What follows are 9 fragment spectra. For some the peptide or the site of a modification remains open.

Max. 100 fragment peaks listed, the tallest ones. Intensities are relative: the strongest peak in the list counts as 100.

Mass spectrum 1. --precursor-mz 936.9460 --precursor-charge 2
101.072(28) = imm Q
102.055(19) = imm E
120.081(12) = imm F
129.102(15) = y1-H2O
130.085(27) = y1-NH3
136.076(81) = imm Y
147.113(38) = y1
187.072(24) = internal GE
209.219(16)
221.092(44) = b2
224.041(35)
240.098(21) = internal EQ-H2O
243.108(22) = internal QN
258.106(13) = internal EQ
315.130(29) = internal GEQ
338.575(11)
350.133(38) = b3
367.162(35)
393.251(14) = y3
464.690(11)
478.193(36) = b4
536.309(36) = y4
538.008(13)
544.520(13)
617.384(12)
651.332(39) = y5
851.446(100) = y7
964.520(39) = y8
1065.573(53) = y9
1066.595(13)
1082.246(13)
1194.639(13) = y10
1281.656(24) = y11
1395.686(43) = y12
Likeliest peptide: YGEQNSETISLDE(me)FVK, probability 85%
Mass error: -0.8 ppm
Species: Bacillus subtilis
Observed mass: 1871.877 Da
Order not fixed by the main ion series: Y1-G2, S10-L11, F14-V15

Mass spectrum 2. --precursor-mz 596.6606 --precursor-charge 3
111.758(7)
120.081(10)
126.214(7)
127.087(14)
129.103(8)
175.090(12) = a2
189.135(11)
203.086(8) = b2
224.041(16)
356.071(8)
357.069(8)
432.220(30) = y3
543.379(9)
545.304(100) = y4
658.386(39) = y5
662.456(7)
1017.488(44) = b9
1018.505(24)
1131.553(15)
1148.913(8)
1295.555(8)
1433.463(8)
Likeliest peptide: AMLRDLTTDLIINE(me)R, probability 20%; alternatively AMLRDLTTDLIINER(me), probability 20%
The fragments leave the site open.
Observed mass: 1786.960 Da

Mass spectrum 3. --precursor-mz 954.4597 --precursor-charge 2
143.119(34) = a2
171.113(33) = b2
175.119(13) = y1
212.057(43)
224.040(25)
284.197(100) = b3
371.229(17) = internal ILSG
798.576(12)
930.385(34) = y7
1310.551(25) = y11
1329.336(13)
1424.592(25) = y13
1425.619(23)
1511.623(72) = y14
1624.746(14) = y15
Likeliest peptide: GIILSGGPN(-nh3)SVYDENSFR, probability 35%
Observed mass: 1906.905 Da

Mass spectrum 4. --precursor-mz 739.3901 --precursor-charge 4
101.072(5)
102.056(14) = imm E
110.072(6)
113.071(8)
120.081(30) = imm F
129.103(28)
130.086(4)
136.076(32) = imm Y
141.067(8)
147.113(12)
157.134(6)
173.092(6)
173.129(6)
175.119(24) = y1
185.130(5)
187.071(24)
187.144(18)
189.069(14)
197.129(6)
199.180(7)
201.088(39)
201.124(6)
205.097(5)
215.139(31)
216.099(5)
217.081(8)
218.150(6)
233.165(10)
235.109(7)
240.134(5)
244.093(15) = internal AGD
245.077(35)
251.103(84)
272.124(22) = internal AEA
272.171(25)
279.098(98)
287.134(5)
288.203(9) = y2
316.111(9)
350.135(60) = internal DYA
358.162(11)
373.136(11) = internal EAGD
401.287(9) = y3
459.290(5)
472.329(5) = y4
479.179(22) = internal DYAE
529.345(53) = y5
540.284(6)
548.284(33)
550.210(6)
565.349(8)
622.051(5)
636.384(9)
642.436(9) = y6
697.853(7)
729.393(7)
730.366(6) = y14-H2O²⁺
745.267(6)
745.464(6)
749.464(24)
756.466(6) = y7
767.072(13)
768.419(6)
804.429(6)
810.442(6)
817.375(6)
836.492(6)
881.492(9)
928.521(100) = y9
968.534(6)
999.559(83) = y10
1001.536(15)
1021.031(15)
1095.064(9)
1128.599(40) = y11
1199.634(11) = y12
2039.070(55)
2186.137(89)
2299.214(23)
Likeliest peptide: TTVTGVEMFRKLLDYAEAGDNIGALLR at M+1, probability 90%
Species: Bacillus subtilis
Observed mass: 2953.531 Da (M+1 peak)
Order not fixed by the main ion series: T1-Y15, G19-D20

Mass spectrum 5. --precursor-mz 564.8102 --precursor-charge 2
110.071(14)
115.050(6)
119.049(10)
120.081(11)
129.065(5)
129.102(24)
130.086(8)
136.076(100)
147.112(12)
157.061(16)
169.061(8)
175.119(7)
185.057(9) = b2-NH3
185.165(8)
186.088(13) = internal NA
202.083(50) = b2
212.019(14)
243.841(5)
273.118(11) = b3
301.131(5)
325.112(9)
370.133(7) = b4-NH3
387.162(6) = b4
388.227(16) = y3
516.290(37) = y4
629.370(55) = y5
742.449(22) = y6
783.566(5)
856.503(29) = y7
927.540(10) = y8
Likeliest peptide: SNANLLQAQR(me), probability 55%
Observed mass: 1127.606 Da

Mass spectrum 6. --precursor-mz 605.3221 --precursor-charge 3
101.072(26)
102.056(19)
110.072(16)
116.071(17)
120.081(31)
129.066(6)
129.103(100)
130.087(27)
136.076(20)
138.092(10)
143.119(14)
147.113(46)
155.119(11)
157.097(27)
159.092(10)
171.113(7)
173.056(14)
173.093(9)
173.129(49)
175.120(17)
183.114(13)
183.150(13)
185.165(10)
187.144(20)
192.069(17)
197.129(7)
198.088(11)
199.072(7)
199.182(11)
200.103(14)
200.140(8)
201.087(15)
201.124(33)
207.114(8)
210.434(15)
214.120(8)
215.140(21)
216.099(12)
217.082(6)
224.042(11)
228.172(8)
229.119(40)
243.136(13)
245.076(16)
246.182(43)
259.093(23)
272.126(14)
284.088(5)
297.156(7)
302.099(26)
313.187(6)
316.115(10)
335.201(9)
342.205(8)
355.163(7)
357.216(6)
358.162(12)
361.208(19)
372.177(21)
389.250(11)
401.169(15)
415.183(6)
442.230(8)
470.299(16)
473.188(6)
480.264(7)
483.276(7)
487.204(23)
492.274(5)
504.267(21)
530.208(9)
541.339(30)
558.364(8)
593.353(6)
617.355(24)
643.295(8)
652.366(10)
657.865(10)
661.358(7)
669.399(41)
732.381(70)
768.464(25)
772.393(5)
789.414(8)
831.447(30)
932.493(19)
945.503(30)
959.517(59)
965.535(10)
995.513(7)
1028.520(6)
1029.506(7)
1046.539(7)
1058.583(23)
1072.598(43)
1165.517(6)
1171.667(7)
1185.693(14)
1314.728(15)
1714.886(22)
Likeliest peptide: none found
Observed mass: 1812.944 Da

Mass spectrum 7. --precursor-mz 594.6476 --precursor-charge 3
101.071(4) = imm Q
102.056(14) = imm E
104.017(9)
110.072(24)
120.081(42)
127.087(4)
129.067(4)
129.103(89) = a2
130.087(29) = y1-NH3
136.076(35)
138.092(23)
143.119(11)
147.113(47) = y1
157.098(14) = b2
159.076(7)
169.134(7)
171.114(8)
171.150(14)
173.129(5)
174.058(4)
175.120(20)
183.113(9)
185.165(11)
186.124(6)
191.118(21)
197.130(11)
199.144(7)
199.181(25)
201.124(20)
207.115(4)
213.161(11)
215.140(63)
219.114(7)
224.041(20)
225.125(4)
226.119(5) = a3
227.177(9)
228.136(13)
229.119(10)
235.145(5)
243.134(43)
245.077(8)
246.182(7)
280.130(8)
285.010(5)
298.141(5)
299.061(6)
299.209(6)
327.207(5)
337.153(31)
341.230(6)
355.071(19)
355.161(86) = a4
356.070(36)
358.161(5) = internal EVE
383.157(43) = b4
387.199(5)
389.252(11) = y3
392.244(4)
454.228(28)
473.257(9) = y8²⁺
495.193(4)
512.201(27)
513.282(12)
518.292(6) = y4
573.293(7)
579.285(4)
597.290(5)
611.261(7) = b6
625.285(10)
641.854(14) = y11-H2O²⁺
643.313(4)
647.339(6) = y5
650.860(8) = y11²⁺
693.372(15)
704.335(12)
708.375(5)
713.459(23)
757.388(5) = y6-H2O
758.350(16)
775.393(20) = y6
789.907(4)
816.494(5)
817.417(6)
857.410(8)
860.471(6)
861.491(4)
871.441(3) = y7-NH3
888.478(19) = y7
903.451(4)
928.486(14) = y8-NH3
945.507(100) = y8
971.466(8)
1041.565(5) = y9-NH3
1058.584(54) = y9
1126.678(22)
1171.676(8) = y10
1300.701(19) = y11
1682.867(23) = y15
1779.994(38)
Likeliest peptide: VGD(-h2o)EVEIIGLQEENKK, probability 75%; alternatively VGDE(-h2o)VEIIGLQEENKK, probability 15%
The fragments leave the site open.
Species: Bacillus subtilis
Observed mass: 1780.921 Da

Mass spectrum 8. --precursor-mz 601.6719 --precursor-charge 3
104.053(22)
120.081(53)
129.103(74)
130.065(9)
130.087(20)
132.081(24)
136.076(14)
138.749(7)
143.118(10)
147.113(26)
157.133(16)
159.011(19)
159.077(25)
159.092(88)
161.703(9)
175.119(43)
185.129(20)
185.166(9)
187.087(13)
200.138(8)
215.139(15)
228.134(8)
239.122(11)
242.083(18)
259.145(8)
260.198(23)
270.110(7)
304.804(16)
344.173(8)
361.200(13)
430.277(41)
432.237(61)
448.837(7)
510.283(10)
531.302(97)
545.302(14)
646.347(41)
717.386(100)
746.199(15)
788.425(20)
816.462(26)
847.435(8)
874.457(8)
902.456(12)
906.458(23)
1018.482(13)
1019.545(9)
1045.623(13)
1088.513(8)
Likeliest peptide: no reliable match
Observed mass: 1801.994 Da

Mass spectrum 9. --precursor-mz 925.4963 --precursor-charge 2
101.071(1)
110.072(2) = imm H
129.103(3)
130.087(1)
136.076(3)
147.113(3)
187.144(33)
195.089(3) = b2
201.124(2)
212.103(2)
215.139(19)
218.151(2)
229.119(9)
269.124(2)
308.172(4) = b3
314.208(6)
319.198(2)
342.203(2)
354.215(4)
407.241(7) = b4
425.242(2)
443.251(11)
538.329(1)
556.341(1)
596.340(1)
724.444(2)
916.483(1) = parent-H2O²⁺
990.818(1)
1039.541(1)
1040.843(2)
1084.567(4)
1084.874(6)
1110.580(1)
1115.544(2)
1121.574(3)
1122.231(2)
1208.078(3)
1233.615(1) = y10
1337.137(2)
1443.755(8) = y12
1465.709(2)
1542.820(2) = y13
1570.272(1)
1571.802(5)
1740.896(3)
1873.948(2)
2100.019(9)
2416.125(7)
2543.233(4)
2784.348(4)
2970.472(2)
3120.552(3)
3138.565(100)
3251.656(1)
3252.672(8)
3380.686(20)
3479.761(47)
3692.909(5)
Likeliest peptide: HGIVPIIC[+71.0371]VGETLE[+14.0157]ER, probability 10%; alternatively HGIVPIIC[+71.0371]VGETLEE[+14.0157]R, probability 10%; alternatively HGIVPIIC[+71.0371]VGE[+14.0157]TLEER, probability 10%
The fragments leave the site open.
Observed mass: 1848.978 Da

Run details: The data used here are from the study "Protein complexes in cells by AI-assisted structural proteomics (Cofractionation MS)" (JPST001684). organism=Bacillus subtilis subsp. subtilis str. 168. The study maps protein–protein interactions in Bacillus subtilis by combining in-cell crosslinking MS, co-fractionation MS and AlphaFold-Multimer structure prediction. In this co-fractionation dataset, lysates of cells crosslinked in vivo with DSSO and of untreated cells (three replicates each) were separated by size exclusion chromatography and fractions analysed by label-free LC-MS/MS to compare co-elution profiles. Digestion was done with trypsin. MS instrument: Q Exactive.